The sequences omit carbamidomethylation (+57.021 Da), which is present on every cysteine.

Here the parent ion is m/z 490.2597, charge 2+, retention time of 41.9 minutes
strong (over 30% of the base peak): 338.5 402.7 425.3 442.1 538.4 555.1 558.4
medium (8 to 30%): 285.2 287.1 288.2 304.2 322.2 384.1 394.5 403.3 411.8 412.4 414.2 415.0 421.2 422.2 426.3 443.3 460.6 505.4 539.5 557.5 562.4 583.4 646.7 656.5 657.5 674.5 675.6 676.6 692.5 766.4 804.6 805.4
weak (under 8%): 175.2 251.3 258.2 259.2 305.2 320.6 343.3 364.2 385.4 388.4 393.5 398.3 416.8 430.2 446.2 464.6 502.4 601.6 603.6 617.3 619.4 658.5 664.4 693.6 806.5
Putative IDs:
1) [Formyl]-EFHLHLR (90%)
Modified residues: formylation on the N-terminus
Formula: C45H66N14O11
Explained intensity: 47%
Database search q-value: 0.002
Measured neutral mass: 978.505 Da
Order not fixed by the main ion series: none
Labelled peaks:
175.2: y1
287.1: b2-H2O
288.2: y2
338.5: y5^2+
411.8: y6^2+
414.2: a3
425.3: y3
426.3: y3 iso1
442.1: b3
443.3: b3 iso1
538.4: y4
539.5: y4 iso1
555.1: b4
664.4: a5
675.6: y5
676.6: y5 iso1
805.4: b6
806.5: b6 iso1

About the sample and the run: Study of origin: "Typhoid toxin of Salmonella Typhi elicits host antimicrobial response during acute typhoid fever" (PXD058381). Organism of origin: Homo sapiens. The sample: material: blood plasma, immunodepleted of 14 abundant proteins. Proteolysis was carried out with trypsin. Precursors were fragmented using CID; instrument: LTQ Orbitrap Elite. Low-resolution MS/MS; allow 0.5 m/z on fragment masses.